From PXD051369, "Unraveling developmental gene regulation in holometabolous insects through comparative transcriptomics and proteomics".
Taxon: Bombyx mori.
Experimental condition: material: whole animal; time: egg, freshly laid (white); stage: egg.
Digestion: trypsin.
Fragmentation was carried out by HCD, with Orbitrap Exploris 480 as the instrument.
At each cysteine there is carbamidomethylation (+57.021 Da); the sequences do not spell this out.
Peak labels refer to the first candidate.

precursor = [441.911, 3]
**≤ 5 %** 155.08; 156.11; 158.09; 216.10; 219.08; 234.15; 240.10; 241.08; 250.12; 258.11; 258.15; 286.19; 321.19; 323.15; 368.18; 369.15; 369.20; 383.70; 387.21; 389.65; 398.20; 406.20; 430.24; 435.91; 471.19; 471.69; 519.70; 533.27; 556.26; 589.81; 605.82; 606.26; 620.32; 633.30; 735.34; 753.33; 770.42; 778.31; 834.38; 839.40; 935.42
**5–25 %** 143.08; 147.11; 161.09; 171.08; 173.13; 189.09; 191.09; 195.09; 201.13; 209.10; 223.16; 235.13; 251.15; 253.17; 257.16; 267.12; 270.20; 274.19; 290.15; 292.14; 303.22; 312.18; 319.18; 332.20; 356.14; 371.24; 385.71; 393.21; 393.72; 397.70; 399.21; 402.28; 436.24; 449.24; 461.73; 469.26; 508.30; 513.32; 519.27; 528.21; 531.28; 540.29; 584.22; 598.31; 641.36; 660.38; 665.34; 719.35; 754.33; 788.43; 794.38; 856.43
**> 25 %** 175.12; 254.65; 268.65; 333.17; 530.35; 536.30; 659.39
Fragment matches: 147.11 -> y1 | 303.22 -> y2 | 402.28 -> y3 | 530.35 -> y4 | 659.39 -> y5 | 788.43 -> y6 | 270.20 -> b2 | 536.30 -> b4 | 268.65 -> b4++ | 665.34 -> b5 | 333.17 -> b5++ | 794.38 -> b6 | 397.70 -> b6++ | 461.73 -> b7++ | 286.19 -> y2-NH3 | 513.32 -> y4-NH3 | 257.16 -> y4-NH3++ | 321.19 -> y5-H2O++ | 770.42 -> y6-H2O | 385.71 -> y6-H2O++ | 253.17 -> b2-NH3 | 519.27 -> b4-NH3 | 371.24 -> a3 | 508.30 -> a4 | 435.91 -> prec-H2O+++
First choice: LREHEEQVRK, probability 99%
Modifications: none | Chemical formula: C55H94N20O18 | Explained intensity: 39% | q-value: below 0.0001 | Taxon: Bombyx mori | Neutral mass: 1322.711 Da | Order taken from the database: L1-R2, E3-H4
Probably co-isolated: M[Oxidation]AHISQTAHGQK [z=3] - 219.08 -> b2 | 356.14 -> b3 | 469.26 -> y4 | 540.29 -> y5 | 556.26 -> b5